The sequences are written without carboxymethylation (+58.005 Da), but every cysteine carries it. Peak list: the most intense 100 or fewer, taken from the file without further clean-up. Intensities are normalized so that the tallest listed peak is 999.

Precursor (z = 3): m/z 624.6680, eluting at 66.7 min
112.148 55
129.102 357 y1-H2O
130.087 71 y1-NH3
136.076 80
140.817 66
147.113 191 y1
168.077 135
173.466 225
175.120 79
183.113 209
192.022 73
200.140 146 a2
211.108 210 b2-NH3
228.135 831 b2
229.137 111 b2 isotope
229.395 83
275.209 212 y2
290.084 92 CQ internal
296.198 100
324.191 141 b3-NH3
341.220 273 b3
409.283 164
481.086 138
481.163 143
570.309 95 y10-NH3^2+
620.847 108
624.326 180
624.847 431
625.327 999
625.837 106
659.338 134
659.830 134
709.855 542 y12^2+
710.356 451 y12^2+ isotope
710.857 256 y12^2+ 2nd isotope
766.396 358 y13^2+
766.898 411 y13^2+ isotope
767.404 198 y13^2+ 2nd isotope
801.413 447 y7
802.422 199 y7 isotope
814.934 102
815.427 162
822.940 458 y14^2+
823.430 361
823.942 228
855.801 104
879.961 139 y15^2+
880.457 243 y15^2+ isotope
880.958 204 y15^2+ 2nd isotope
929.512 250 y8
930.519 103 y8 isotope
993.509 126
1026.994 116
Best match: LNLLTCQVKPNAEDKK
Estimated probability: 0.99
Modifications: only the fixed ones
Chemical formula: C80H138N22O27S
Monoisotopic mass: 1870.9822 Da
Error: -0.0 ppm
Matched intensity: 59%
Bonds covered: 8 of 15
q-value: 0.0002
Protein's organism: Homo sapiens
Neutral mass: 1870.982 Da
Order not fixed by the main ion series: T5-V8, P10-D14

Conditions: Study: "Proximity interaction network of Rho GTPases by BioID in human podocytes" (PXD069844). Sample from Homo sapiens. Recorded for this sample: material: immortalized podocytes, streptavidin pulldown; treatment: BioID bait Rac1; genotype: nucleotide-free mutant. Cleavage enzyme: trypsin. Measured on Orbitrap Fusion.